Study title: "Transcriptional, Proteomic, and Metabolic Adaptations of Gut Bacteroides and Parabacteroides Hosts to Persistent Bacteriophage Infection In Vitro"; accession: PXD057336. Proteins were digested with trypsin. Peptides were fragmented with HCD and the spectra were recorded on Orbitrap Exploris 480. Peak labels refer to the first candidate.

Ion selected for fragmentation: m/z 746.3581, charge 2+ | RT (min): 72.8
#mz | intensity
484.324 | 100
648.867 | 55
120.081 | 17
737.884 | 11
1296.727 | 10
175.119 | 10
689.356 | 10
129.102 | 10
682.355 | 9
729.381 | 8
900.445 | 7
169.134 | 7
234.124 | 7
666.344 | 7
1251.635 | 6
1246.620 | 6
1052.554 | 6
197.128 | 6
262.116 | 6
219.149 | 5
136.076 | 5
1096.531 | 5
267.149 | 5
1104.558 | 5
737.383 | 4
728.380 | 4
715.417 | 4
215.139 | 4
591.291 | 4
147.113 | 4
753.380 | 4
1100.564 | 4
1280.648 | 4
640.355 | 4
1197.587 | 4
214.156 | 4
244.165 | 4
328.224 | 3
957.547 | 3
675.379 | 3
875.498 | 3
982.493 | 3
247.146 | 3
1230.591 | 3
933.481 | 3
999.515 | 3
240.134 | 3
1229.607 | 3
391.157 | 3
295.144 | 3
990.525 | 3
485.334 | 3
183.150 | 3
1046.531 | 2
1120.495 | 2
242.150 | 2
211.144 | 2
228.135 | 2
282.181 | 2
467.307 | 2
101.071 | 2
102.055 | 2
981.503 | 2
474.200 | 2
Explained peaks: 147.11 is y1 +K; 737.38 is y6; 982.49 is y9 +STG; 1096.53 is y10 +N; 1197.59 is y11 +T; 295.14 is b2 +FF; 1230.59 is b11; 129.10 is y1-H2O; 267.15 is a2; 120.08 is F immonium
Likeliest peptide: FFTNSTGNTLFDK (85%)
Modified residues: none; Molecular formula: C68H98N16O22; Mass error: -1.7 ppm; Explained intensity: 13%; Bonds covered: 6 of 12; Observed mass: 1490.702 Da